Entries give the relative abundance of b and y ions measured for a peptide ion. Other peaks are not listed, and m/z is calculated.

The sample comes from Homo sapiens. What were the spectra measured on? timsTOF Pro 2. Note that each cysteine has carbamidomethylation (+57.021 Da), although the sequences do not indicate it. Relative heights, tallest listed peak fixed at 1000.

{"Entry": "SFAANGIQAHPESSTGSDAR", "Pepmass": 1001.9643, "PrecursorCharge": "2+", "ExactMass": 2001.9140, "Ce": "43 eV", "masses": [606.284, 780.348, 789.389, 860.426, 997.485, 1006.444, 1143.503, 1214.540, 1342.598], "heights": [397, 623, 430, 841, 318, 583, 689, 649, 1000], "assignment": ["y6", "y8", "b8", "b9", "b10", "y10", "y11", "y12", "y13"]}

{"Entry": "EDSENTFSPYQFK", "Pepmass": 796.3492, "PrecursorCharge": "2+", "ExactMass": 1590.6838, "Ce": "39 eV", "masses": [332.109, 422.240, 575.194, 585.303, 676.242, 682.356, 769.388, 910.342, 916.456, 1017.504, 1131.547, 1298.517], "heights": [1000, 965, 704, 726, 993, 993, 711, 817, 556, 895, 507, 774], "assignment": ["b3", "y3", "b5", "y4", "b6", "y5", "y6", "b8", "y7", "y8", "y9", "b11"]}

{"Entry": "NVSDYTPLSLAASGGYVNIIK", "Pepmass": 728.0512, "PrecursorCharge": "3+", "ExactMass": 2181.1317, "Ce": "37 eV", "masses": [416.178, 487.324, 586.392, 680.289, 749.456, 751.932, 777.341, 806.477, 863.499, 950.531, 977.457, 985.017, 1021.568, 1092.605, 1292.721], "heights": [382, 382, 451, 295, 424, 316, 400, 290, 1000, 445, 290, 534, 242, 492, 146], "assignment": ["b4", "y4", "y5", "b6", "y6", "y15^2", "b7", "y7", "y8", "y9", "b9", "y19^2", "y10", "y11", "y13"]}

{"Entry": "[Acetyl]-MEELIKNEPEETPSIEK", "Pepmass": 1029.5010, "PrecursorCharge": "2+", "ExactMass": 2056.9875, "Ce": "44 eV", "masses": [276.155, 658.312, 932.457, 1029.492, 1029.510], "heights": [506, 386, 286, 1000, 753], "assignment": ["y2", "b5", "y8", "b8", "y9"]}

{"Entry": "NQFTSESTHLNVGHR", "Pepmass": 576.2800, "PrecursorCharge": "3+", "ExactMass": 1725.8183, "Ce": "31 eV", "masses": [369.199, 510.770, 578.257, 582.311, 669.331, 695.395, 742.866], "heights": [631, 455, 455, 823, 747, 569, 1000], "assignment": ["y3", "y9^2", "b5", "y5", "y12^2", "y6", "y13^2"]}